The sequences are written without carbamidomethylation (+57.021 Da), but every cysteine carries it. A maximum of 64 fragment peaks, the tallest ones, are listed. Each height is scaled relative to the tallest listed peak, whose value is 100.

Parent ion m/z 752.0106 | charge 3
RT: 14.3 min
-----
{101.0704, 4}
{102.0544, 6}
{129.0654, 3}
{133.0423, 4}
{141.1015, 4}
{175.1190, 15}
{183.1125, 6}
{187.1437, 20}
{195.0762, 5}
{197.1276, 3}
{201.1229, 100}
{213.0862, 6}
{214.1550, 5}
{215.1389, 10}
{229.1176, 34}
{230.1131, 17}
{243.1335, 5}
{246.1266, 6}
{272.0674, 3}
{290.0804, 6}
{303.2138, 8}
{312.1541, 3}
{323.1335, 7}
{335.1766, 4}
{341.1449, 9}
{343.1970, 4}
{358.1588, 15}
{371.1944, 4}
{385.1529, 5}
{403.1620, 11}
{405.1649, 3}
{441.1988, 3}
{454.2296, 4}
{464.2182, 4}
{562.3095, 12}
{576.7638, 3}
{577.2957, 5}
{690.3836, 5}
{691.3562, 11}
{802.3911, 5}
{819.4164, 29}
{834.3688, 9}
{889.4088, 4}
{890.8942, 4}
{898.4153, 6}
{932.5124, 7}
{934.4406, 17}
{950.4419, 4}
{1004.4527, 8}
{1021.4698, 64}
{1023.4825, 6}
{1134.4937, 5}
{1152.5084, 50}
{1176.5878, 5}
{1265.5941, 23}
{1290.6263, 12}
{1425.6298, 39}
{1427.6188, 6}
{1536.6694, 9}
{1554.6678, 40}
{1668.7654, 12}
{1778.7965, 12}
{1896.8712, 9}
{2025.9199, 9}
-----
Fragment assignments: [(201.1229, "a2"), (1021.4698, "y8"), (1152.5084, "y9"), (1554.6678, "y12"), (1425.6298, "y11"), (229.1176, "b2"), (819.4164, "y6"), (1265.5941, "y10"), (230.1131, "int. TQ"), (934.4406, "y7"), (175.1190, "y1"), (358.1588, "b3"), (562.3095, "y4"), (1778.7965, "y14-NH3"), (403.1620, "int. IEC"), (691.3562, "y5"), (215.1389, "int. LE-CO"), (1896.8712, "y15"), (2025.9199, "y16"), (834.3688, "y13²⁺"), (1536.6694, "y12-H2O"), (1004.4527, "y8-NH3"), (303.2138, "y2"), (290.0804, "int. EC"), (898.4153, "y14²⁺"), (102.0544, "Imm-E"), (1134.4937, "y9-H2O"), (385.1529, "int. IEC-H2O"), (802.3911, "y6-NH3"), (243.1335, "int. LE"), (101.0704, "Imm-Q"), (343.1970, "int. TQI"), (133.0423, "Imm-C(cam)"), (889.4088, "y14-H2O²⁺"), (371.1944, "int. QIE"), (576.7638, "y9²⁺"), (272.0674, "int. EC-H2O"), (441.1988, "b4-H2O"), (405.1649, "int. CLM")]
Leading candidate: DLETQIECLMSDQECVKR, probability 0.99
Chemical formula: C90H152N26O35S3
Bonds covered: 15 of 17
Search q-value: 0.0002
Residues the ladder does not order: D1-L2, C15-V16

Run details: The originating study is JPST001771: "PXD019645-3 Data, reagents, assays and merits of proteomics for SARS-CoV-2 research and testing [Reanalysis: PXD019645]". Experimental condition: material: cells. Protease: trypsin. Instrument of acquisition: Orbitrap Fusion Lumos.